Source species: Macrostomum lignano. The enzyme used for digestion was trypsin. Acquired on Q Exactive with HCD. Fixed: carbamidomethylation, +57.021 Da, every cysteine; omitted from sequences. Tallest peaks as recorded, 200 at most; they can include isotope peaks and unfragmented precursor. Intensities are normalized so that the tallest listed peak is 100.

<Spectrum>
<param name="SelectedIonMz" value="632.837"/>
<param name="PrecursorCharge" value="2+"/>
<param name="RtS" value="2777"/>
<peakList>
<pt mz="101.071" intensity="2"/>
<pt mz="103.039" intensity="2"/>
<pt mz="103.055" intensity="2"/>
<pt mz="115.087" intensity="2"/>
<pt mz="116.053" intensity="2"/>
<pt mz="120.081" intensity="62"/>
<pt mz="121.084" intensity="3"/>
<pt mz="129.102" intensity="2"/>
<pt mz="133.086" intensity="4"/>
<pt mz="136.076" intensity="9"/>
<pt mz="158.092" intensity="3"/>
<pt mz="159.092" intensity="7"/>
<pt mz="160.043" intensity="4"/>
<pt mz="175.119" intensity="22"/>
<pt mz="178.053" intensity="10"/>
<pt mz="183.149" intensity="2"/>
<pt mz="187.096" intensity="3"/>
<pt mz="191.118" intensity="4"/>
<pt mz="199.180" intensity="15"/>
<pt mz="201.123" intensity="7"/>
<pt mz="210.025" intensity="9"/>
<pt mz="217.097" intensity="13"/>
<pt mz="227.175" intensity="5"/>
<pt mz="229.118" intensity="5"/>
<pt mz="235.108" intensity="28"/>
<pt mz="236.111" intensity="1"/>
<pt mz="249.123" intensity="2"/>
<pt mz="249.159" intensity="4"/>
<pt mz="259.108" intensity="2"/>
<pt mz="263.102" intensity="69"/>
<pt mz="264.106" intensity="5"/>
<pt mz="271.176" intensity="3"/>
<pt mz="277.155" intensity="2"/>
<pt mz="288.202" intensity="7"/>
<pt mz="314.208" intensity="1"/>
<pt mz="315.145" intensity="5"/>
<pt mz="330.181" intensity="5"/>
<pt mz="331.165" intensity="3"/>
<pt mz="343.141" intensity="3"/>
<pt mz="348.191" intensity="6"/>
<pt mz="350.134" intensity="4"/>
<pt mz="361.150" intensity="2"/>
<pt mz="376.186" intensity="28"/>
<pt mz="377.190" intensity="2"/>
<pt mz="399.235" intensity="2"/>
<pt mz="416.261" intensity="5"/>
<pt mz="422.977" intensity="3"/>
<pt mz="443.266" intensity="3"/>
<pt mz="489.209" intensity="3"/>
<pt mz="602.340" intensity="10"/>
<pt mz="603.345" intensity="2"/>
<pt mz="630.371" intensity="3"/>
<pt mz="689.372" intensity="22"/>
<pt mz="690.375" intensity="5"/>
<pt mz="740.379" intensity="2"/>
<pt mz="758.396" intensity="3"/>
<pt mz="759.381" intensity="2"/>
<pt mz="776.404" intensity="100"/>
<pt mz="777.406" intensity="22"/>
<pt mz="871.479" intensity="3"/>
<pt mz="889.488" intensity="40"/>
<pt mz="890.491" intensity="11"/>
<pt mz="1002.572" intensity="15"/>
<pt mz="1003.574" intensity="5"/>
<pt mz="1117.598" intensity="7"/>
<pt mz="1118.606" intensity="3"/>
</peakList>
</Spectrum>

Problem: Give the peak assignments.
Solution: 175.119 y1, 288.202 y2, 416.261 y3, 602.340 y4, 689.372 y5, 776.404 y6, 889.488 y7, 1002.572 y8, 1117.598 y9, 263.102 b2, 376.186 b3, 158.092 y1-NH3, 271.176 y2-NH3, 399.235 y3-NH3, 758.396 y6-H2O, 759.381 y6-NH3, 871.479 y7-H2O, 235.108 a2, 348.191 a3, 199.180 internal-LL-CO, 201.123 internal-LS, 227.175 internal-LL, 229.118 internal-DL, 314.208 internal-LLS, 315.145 internal-WQ, 343.141 internal-SSW-H2O, 361.150 internal-SSW, 489.209 internal-SSWQ, 101.071 imm(Q), 120.081 imm(F), 159.092 imm(W), 121.084 imm(F) isotope, 236.111 a2 isotope, 264.106 b2 isotope, 377.190 b3 isotope, 603.345 y4 isotope, 690.375 y5 isotope, 777.406 y6 isotope, 890.491 y7 isotope, 1003.574 y8 isotope, 1118.606 y9 isotope

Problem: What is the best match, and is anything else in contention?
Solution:
#1 FDLLSSWQIR (confidence 99%)

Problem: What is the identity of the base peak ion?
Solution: The signal at m/z 776.404 corresponds to y6, namely the last 6 residues (SSWQIR), charge 1+.

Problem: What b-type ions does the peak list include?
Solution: b2 and b3.

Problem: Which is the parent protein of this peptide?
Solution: Receptor protein-tyrosine kinase (A0A1I8GUD0), residues 3376 to 3385 (not unique: other genes encoding it, 3).

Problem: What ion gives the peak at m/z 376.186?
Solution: The identity of the m/z 376.186 peak is b3: the first 3 residues (FDL), charge 1+.